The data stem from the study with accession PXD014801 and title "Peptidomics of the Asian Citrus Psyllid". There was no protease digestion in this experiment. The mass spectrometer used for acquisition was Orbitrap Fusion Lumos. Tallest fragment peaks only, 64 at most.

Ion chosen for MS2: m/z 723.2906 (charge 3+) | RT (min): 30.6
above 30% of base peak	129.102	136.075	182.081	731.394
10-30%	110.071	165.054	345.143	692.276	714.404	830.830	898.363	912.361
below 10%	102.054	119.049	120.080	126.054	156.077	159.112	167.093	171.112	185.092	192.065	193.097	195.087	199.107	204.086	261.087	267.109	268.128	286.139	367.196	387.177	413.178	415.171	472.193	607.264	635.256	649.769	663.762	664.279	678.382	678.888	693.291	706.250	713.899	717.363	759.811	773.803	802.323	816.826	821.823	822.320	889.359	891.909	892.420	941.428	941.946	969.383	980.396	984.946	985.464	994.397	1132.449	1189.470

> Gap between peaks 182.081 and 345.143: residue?
The interval measures 163.062 and matches tyrosine (Y), residue mass 163.063.

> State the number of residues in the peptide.
The peptide has 20 residues.

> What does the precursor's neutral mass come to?
Multiplying (m/z − 1.00728) by 3 gives a neutral mass of 2166.850 Da.

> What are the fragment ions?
[(110.07, "imm(H)"), (136.08, "imm(Y)"), (167.09, "int(GH-CO)"), (182.08, "y1"), (193.10, "a2"), (195.09, "int(GH)"), (345.14, "y2"), (387.18, "a4"), (415.17, "b4"), (472.19, "b5"), (607.26, "a6"), (635.26, "b6"), (663.76, "b13 2+"), (664.28, "a7"), (692.28, "b7"), (773.80, "b15 2+"), (802.32, "b16 2+"), (821.82, "b17-H2O 2+"), (822.32, "b17-H2O 2+ M+1"), (830.83, "b17 2+"), (912.36, "b9"), (969.38, "b10"), (1132.45, "b11"), (1189.47, "b12")]

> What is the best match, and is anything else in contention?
{"GYGHGYGYGGYGHGYGGYYY": 0.99}